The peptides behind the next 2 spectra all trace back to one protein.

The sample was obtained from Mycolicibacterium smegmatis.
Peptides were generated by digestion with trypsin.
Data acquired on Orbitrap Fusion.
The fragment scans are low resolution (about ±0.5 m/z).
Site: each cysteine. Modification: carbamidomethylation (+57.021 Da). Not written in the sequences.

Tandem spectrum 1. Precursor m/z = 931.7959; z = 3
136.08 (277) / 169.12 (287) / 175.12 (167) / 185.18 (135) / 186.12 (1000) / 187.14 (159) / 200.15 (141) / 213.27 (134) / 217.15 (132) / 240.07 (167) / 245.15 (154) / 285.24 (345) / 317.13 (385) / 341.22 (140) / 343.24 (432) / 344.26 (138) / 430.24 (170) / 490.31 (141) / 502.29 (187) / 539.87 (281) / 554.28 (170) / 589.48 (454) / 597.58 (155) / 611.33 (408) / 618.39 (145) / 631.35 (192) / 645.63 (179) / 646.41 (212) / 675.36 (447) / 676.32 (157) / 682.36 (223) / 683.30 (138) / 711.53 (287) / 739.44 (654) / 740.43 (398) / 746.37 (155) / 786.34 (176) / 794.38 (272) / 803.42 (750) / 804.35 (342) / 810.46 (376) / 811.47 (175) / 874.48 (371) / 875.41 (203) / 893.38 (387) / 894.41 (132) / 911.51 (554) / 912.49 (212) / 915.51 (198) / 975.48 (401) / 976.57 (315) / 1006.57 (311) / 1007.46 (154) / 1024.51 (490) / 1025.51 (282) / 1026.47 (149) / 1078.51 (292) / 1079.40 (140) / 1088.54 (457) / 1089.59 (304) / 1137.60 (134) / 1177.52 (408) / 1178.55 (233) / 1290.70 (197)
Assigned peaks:
y1 +R	175.12
y3 +PA	343.24
y4 +M[+15.9949]	490.31
y5 +Q	618.39
y6 +G	675.36
y7 +A	746.37
y8 +G	803.42
y9 +A	874.48
y10 +T	975.48
y11 +L	1088.54
b2 +AN	186.12
b3 +V	285.24
b9	915.51
b10 +Y	1078.51
b11 +V	1177.52
b11^2	589.48
b12 +I	1290.70
b13^2 +M	711.53
b20^2	1024.51
b2-NH3	169.12
b8 or y8-NH3	786.34
Y immonium	136.08
y6 iso1	676.32
y8 iso1	804.35
y9 iso1	875.41
y10 iso1	976.57
b10 iso1	1079.40
y11 iso1	1089.59
b11 iso1	1178.55
Putative IDs:
#1 ANVPASM[+15.9949]VEYVIMGQVLTAGAGQM[+15.9949]PAR: near certain

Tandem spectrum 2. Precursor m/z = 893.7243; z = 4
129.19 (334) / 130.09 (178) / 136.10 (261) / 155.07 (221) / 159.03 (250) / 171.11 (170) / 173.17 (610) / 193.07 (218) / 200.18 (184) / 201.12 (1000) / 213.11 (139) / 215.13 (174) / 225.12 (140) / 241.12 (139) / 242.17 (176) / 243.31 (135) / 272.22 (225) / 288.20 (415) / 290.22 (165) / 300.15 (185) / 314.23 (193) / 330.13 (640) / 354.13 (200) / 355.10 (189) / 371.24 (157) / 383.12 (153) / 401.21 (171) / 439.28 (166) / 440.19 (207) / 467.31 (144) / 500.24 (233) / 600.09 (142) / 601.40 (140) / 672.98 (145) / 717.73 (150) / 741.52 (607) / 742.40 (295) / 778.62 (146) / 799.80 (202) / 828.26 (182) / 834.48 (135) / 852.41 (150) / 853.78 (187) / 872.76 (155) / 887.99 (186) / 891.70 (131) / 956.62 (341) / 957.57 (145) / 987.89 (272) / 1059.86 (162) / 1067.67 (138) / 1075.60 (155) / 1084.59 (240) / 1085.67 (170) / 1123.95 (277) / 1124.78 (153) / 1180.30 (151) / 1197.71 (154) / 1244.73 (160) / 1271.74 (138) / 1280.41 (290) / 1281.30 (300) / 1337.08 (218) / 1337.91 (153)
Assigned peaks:
y7	741.52
y9 +SQ	956.62
y11 +LQ	1197.71
y21^2	1059.86
y24^2 +IGA	1180.30
y26^2 +AE	1280.41
y27^2 +L	1337.08
y27^3	891.70
b2 +AE	201.12
b3 +E	330.13
b5 +LG	500.24
y1-H2O	129.19
a2	173.17
y3-NH3 or y7^2	371.24
y10 or b10	1084.59
y25^2 or b25^2	1244.73
W immonium	159.03
y7 iso1	742.40
y9 iso1	957.57
Putative IDs:
#1 AEELGLTWLAEIGAHGVVAGPDSTLQSQPANAIKK: near certain

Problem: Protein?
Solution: Probable acetyl-CoA acetyltransferase (MSMEG_4920, A0R1Y7).

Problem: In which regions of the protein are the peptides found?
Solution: ANVPASMVEYVIMGQVLTAGAGQMPAR (37-63), AEELGLTWLAEIGAHGVVAGPDSTLQSQPANAIKK (261-295).

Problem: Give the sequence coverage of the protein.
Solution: The sequence coverage is 62 of 388 residues, equal to 16%.